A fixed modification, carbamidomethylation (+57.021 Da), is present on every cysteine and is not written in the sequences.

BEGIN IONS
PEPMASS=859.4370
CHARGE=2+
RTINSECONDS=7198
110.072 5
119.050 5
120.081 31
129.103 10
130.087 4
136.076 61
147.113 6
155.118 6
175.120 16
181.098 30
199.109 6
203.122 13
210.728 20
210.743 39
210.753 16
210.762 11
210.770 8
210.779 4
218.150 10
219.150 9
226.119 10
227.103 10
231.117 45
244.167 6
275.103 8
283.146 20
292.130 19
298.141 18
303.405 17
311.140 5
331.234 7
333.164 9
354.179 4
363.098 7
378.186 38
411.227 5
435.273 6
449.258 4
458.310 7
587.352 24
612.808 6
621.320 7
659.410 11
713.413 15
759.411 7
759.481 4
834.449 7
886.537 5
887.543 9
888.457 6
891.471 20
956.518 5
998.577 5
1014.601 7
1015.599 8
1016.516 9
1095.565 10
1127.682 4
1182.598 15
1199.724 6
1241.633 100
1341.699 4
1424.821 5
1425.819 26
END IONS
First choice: VMFVPQQEAWVVER, 90%
Modified residues: none
Chemical formula: C79H120N20O21S
Precursor mass error: -3.7 ppm
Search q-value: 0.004
Protein: SD03319p (Stoml2, Q8T3K9)
Location: 46-59
Precursor neutral mass: 1716.859 Da
Specificity: one end was not made by the enzyme
Ion assignments: F immonium (120.081), y(1) (175.120), a(2) (203.122), b(2) (231.117), PQQ internal (354.179), b(3) (378.186), y(10)-NH3 2+ (612.808), y(10) 2+ (621.320), y(6) (759.411), y(7) (888.457), y(8) (1016.516), y(10) (1241.633)

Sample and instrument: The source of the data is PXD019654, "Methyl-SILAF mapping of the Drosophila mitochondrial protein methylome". Organism of origin: Drosophila melanogaster. Proteolysis was carried out with trypsin. Fragmentation | HCD.